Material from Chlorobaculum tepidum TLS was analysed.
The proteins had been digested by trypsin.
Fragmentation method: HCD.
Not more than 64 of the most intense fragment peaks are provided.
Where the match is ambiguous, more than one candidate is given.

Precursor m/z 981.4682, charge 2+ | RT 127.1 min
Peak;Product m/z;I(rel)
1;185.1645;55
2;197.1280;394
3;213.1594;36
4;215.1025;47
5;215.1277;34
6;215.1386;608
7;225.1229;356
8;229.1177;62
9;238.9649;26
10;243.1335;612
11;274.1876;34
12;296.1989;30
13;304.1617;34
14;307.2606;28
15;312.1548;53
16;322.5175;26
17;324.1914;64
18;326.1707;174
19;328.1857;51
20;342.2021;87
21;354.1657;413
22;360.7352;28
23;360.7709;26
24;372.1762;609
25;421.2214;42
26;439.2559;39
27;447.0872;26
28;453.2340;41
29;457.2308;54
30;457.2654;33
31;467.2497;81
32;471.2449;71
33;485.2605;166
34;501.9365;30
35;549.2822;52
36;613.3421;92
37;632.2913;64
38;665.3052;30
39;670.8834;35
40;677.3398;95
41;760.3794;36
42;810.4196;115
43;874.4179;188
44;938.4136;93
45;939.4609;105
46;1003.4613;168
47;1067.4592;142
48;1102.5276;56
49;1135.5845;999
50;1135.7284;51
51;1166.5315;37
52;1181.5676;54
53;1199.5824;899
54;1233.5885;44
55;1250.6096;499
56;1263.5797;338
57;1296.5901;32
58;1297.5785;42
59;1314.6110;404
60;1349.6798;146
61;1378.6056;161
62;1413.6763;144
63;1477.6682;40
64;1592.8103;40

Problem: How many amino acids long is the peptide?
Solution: A total of 17 residues.

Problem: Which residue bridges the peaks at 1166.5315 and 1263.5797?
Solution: Subtraction gives 97.0482, which matches the residue mass of proline (P) (97.0528).

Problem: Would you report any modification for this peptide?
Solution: Affirmative: oxidation on M11 and oxidation on M15.

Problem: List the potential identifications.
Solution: EIELVDPVENM[+15.9949]GAQM[+15.9949]VR [secure]

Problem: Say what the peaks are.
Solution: 185.16: int. LV-CO; 197.13: int. PV; 213.16: int. LV; 215.10: int. VD; 215.14: a(2); 225.12: b(2)-H2O; 229.12: int. VE; 243.13: b(2); 274.19: y(2); 312.15: int. VDP; 324.19: int. ELV-H2O; 326.17: int. PVE; 328.19: int. LVD; 342.20: int. ELV; 354.17: b(3)-H2O; 372.18: b(3); 421.22: y(3); 457.23: int. ELVD; 457.27: a(4); 467.25: b(4)-H2O; 485.26: b(4); 549.28: y(4); 613.34: y(6)-CH4SO; 632.29: y(11)^2; 677.34: y(6); 760.38: y(7)-CH4SO; 874.42: y(8)-CH4SO; 938.41: y(8); 1003.46: y(9)-CH4SO; 1067.46: y(9); 1102.53: y(10)-CH4SO; 1166.53: y(10); 1199.58: y(11)-CH4SO; 1263.58: y(11); 1314.61: y(12)-CH4SO; 1378.61: y(12); 1413.68: y(13)-CH4SO; 1477.67: y(13)